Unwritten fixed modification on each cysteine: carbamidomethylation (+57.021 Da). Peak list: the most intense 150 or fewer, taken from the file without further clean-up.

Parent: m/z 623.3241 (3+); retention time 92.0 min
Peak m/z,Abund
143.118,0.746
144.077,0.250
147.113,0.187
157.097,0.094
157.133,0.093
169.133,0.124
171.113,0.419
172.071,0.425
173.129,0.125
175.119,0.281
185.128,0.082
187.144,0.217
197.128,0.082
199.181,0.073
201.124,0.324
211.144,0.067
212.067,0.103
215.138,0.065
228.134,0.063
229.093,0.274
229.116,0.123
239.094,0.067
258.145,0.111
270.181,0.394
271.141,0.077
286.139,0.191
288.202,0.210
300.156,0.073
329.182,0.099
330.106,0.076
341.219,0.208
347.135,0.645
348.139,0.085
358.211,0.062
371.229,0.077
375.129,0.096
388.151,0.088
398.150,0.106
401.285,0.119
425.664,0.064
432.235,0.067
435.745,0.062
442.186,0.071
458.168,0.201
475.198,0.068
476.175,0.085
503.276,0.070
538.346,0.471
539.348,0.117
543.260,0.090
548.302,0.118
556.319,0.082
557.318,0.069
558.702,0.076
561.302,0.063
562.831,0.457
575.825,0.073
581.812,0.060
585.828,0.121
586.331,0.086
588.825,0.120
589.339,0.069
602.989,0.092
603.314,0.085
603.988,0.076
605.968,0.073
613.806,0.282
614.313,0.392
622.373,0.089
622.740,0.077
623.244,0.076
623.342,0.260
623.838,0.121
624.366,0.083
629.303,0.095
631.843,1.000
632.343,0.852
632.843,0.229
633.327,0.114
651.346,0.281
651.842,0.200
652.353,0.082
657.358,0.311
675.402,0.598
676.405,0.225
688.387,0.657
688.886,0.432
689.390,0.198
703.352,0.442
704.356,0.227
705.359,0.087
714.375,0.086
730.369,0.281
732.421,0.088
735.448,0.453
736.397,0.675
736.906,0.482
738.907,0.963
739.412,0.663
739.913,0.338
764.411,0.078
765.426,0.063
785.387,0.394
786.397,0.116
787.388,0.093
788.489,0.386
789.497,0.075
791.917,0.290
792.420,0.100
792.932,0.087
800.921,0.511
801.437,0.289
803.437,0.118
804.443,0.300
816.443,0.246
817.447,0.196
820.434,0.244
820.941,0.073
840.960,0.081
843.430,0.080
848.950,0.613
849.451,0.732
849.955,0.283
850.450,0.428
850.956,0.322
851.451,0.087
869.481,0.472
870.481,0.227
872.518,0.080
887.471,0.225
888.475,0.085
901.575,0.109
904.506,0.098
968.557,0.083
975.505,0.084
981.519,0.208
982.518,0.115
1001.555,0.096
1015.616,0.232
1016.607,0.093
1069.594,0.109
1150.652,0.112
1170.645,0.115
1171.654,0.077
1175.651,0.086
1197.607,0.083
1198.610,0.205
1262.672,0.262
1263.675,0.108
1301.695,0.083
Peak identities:
y1 +R 175.12
y2 +L 288.20
y3 +L 401.29
y4 +H 538.35
y5 +H 675.40
y6 +L 788.49
y7 +L 901.58
y8 +N 1015.62
y9 +C 1175.65
y10 +S 1262.67
y10^2+ 631.84
y11^2+ +L 688.39
y12^2+ +T 738.91
y13^2+ +Y 820.43
y14^2+ +G 848.95
b1 +[+43.0058]-Q 172.07
b2 +G 229.09
b2-NH3 212.07
b3-NH3 375.13
b4-H2O 475.20
b4-NH3 476.18
a1 144.08
int NLL 341.22
y4 isotope 539.35
y10^2+ isotope 632.34
y10^2+ 2nd isotope 632.84
y5 isotope 676.41
y11^2+ isotope 688.89
y11^2+ 2nd isotope 689.39
y12^2+ isotope 739.41
y12^2+ 2nd isotope 739.91
y6 isotope 789.50
y13^2+ isotope 820.94
y14^2+ isotope 849.45
y14^2+ 2nd isotope 849.96
y14^2+ 3rd isotope 850.45
y10 isotope 1263.68
Best match: [+43.0058]-QGYTLSCNLLHHLLR, firm
Modified residues: carbamylation on the N-terminus; Elemental formula: C81H130N26O23S; Monoisotopic mass: 1866.9523 Da; Cleavages seen: 14 of 14; From protein: Proteasome activator complex subunit 4 (PSME4, Q14997); Location: 712-726

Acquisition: Sample origin: Homo sapiens. Sample conditions: strain: NB4; material: cells; medium: RPMI-1640; method: label-free nanoLC-MS/MS, Q Exactive, Top10 HCD. The proteins had been digested by trypsin. Note that fragmentation was by HCD.